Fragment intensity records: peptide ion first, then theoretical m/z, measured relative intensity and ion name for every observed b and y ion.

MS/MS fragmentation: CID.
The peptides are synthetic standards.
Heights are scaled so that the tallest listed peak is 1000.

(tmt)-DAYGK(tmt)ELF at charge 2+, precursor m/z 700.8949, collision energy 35
-----
345.197	360 [b1]
416.234	160 [b2]
497.292	280 [b5^2]
561.813	1000 [b6^2]
579.298	150 [b3]
618.355	620 [b7^2]
636.319	50 [b4]
765.471	60 [y4]
822.492	280 [y5]
985.556	220 [y6]
993.577	10 [b5]
1056.593	380 [y7]
1122.620	10 [b6]
-----

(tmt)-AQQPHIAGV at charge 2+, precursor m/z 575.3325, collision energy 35
-----
359.229	20 [y4]
396.222	1000 [b5^2]
429.266	30 [b2]
452.764	730 [b6^2]
488.282	840 [b7^2]
496.288	10 [y5]
516.793	420 [b8^2]
557.324	220 [b3]
593.341	60 [y6]
654.377	10 [b4]
791.436	130 [b5]
-----

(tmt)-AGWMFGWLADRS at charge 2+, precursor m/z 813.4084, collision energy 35
-----
262.151	280 [y2]
301.207	150 [b1]
358.229	180 [b2]
377.178	20 [y3]
448.215	60 [y4]
544.308	400 [b3]
561.299	110 [y5]
675.349	480 [b4]
747.378	310 [y6]
760.887	1000 [b11^2]
804.400	480 [y7]
822.417	230 [b5]
879.438	440 [b6]
951.468	400 [y8]
1065.518	560 [b7]
1082.509	390 [y9]
1178.602	360 [b8]
1249.639	190 [b9]
1268.588	180 [y10]
1325.609	400 [y11]
1364.666	920 [b10]
-----

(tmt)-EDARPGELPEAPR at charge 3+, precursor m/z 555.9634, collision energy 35
-----
343.209	100 [y3]
351.193	40 [b4^2]
359.213	10 [b1]
474.240	460 [b2]
483.256	20 [y9^2]
492.751	40 [b7^2]
545.277	10 [b3]
549.293	20 [b8^2]
569.304	40 [y5]
596.825	1000 [y11^2]
597.819	140 [b9^2]
654.339	10 [y12^2]
662.341	230 [b10^2]
682.388	40 [y6]
697.859	80 [b11^2]
746.386	20 [b12^2]
965.505	50 [y9]
-----

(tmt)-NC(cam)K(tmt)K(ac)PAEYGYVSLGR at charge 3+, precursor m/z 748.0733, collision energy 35
-----
344.213	40 [b1]
345.224	20 [y3]
376.208	10 [y7^2]
431.254	70 [b3^2]
432.257	50 [y4]
504.244	30 [b2]
516.307	450 [b4^2]
531.325	50 [y5]
564.834	60 [b5^2]
600.352	230 [b6^2]
606.306	30 [y11^2]
664.873	360 [b7^2]
691.359	10 [y12^2]
694.388	50 [y6]
751.410	70 [y7]
774.916	280 [b9^2]
856.448	150 [b10^2]
861.502	40 [b3]
869.988	40 [y13^2]
905.982	200 [b11^2]
914.473	310 [y8]
949.498	190 [b12^2]
1006.040	30 [b13^2]
1031.607	80 [b4]
1034.551	230 [b14^2]
1043.516	1000 [y9]
1114.553	50 [y10]
1211.605	400 [y11]
1381.711	30 [y12]
-----

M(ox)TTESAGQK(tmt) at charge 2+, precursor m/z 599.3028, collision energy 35
-----
249.090	80 [b2]
350.138	90 [b3]
376.276	620 [y1]
424.737	30 [y6^2]
475.261	140 [y7^2]
479.181	190 [b4]
504.334	380 [y2]
525.785	70 [y8^2]
561.356	1000 [y3]
566.213	370 [b5]
632.393	330 [y4]
637.250	120 [b6]
694.271	70 [b7]
719.425	550 [y5]
822.330	280 [b8]
848.468	230 [y6]
949.515	270 [y7]
1050.563	20 [y8]
-----

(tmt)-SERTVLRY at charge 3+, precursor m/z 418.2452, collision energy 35
-----
301.677	571 [b3^2]
338.182	143 [y2]
352.200	143 [b4^2]
401.735	143 [b5^2]
404.245	1000 [y6^2]
446.245	571 [b2]
451.266	571 [y3]
458.277	571 [b6^2]
550.335	571 [y4]
651.382	286 [y5]
-----

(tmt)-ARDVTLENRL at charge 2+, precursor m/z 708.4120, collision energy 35
-----
288.203	20 [y2]
301.207	30 [b1]
386.729	20 [b5^2]
402.246	600 [y3]
443.271	20 [b6^2]
457.308	100 [b2]
507.793	30 [b7^2]
531.289	40 [y4]
558.312	20 [y9^2]
564.814	50 [b8^2]
572.335	350 [b3]
642.865	1000 [b9^2]
644.373	570 [y5]
671.404	40 [b4]
745.420	30 [y6]
772.451	20 [b5]
844.489	380 [y7]
885.536	80 [b6]
959.516	170 [y8]
1014.578	770 [b7]
1128.621	60 [b8]
-----